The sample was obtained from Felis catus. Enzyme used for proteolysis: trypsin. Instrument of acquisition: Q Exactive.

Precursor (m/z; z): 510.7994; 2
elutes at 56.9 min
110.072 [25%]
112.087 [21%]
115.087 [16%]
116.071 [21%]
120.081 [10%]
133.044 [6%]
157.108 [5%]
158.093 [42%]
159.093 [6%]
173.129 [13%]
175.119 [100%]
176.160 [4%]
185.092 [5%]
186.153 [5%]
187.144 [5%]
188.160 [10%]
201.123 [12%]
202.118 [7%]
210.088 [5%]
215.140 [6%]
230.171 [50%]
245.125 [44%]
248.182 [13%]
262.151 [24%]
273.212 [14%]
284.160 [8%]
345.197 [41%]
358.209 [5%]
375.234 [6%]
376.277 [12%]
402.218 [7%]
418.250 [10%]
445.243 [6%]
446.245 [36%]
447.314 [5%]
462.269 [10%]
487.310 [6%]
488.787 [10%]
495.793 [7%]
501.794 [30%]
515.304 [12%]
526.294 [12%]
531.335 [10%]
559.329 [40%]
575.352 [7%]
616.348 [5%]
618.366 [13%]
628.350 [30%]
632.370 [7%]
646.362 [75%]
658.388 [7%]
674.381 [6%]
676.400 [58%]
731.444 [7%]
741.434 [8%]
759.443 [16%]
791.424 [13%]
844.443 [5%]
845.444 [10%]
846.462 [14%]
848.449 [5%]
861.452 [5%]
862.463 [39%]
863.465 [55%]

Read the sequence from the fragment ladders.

Neutral mass 1019.584 Da (precursor m/z 510.7994, 2+).

Start at 19.018 (water plus a proton) and follow the y series from the C-terminus:
y1 175.119: +156.101 = R
y2 262.151: +87.032 = S
y3 375.234: +113.083 = L/I
y4 462.269: +87.035 = S
y5 575.352: +113.083 = L/I
y6 676.400: +101.048 = T
Whole peptide (MH+) minus the last y ion: 344.19 = D with the terminal +229.16

The b-ion series, read from the N-terminus, with a start of 1.007 (one proton):
b1 345.197: +344.190 = D with the terminal +229.16
b2 446.245: +101.048 = T
b3 559.329: +113.084 = L/I
b4 646.362: +87.033 = S
b5 759.443: +113.081 = L/I
Going from the last b ion to the whole peptide (MH+ minus water): 243.14 = possibly R + S (order not shown)

(tmt)-DTLSISR, calculated mass 1019.581 Da, is the peptide that was matched. The ladders do not distinguish L from I.

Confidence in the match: very strong, 99%
Fragment ions:
112.087	immonium R-NH3
157.108	y_1-H2O
158.093	y_1-NH3
173.129	LS-CO internal
175.119	y_1
187.144	TL-CO internal
201.123	LS internal
215.140	TL internal
230.171	intact tag
245.125	y_2-NH3
262.151	y_2
345.197	b_1
358.209	y_3-NH3
375.234	y_3
418.250	a_2
445.243	y_4-NH3
446.245	b_2
462.269	y_4
501.794	p-H2O++
531.335	a_3
559.329	b_3
575.352	y_5
618.366	a_4
628.350	b_4-H2O
646.362	b_4
658.388	y_6-H2O
676.400	y_6
741.434	b_5-H2O
759.443	b_5